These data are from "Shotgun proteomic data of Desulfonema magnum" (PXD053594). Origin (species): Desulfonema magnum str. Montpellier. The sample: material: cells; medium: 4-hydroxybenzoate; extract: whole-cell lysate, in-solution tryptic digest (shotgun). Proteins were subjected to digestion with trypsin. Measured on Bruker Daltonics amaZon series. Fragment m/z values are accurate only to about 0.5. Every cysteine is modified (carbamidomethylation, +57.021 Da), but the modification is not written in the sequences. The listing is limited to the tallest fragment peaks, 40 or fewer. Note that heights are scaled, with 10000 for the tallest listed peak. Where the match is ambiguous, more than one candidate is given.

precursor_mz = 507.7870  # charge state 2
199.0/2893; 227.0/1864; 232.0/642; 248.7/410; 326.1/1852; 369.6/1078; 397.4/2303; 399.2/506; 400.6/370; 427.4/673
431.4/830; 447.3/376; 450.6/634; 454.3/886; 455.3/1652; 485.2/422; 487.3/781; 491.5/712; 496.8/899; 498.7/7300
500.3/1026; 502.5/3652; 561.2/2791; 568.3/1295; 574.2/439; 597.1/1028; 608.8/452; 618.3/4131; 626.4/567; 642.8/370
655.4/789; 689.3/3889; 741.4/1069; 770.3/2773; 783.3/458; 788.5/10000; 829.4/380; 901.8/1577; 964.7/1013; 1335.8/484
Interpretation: IIVAGGGGGTGR [0.99]
Error: -2.3 ppm
Matched intensity: 70%
Bond coverage: 7 of 11
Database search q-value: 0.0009
Source protein: receptor protein-tyrosine kinase (dnm_051250, A0A975BP15)
Stretches of unproven order: G8-T10, G11-R12
Assigned peaks: {"y10": 788.5, "precursor-H2O++": 498.7, "y8": 618.3, "y9": 689.3, "a2": 199.0, "y7": 561.2, "y10-H2O": 770.3, "b4": 397.4, "b2": 227.0, "b3": 326.1, "y11": 901.8, "b7": 568.3, "b5": 454.3, "y6-NH3": 487.3, "y2": 232.0, "b10": 783.3, "y5": 447.3}